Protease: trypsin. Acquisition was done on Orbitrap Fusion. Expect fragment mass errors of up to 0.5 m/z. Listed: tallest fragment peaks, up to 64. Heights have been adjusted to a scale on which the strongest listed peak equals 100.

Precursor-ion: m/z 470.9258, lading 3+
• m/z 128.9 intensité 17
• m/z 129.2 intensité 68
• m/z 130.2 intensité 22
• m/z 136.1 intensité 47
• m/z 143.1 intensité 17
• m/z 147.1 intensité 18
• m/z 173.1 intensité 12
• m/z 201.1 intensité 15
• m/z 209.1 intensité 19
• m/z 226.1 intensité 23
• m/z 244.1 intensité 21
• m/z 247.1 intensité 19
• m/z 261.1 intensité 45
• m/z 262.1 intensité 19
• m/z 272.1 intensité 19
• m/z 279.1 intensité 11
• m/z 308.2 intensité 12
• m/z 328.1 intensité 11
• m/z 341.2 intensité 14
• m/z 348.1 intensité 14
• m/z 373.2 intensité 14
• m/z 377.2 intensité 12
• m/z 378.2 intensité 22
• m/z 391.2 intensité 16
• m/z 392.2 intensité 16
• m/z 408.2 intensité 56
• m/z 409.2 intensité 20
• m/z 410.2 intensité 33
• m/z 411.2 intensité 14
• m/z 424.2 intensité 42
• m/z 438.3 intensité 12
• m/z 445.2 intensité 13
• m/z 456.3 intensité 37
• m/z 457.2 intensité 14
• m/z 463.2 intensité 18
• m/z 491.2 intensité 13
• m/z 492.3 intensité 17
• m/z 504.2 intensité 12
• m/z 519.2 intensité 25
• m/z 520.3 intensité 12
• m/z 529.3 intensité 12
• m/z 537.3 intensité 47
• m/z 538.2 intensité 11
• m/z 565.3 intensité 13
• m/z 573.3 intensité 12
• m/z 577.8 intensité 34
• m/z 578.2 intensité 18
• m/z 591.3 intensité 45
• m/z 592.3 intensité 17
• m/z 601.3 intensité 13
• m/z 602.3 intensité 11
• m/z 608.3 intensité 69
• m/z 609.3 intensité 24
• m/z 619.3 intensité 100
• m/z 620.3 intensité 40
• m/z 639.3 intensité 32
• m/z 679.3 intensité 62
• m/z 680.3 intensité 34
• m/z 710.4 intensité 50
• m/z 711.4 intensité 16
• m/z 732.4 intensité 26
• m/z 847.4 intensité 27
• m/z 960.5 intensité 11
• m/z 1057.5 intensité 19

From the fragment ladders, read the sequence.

Precursor m/z = 470.9258, charge = 3+, neutral mass = 1409.756 Da.

y fragments, read from the C-terminus, starting with one water and one proton (19.018):
y1 147.1: +128.1 = K/Q
y2 261.1: +114.0 = N
y3 408.2: +147.1 = F
y4 537.3: +129.1 = E
y5 608.3: +71.0 = A
y6 679.3: +71.0 = A
From the last y ion up to MH+: 731.5 = a stretch of undetermined residues

b series, read from the N-terminus, beginning at a proton (1.007):
b 341.2: +340.2 = a stretch of undetermined residues
b 456.3: +115.1 = D
b 619.3: +163.0 = Y
b 732.4: +113.1 = L/I

What the steps support is {340.2}DYLAAEFN(K/Q); they leave the rest open. Each L may be isoleucine.

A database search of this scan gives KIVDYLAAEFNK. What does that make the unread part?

The gap of 340.2 is KIV, calculated 340.247.
Whole peptide: calculated 1409.755 Da, measured 1409.756.

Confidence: 99%
What each peak is:
Y immonium	136.1
y1	147.1
y2-NH3	244.1
y2	261.1
b3	341.2
y3-NH3	391.2
y3	408.2
y3 iso1	409.2
b4-H2O or b8(2+)	438.3
b4	456.3
b4 iso1	457.2
y4-H2O	519.2
y4	537.3
y4 iso1	538.2
b5-H2O	601.3
y5	608.3
y5 iso1	609.3
b5	619.3
b5 iso1	620.3
y6	679.3
y6 iso1	680.3
b6	732.4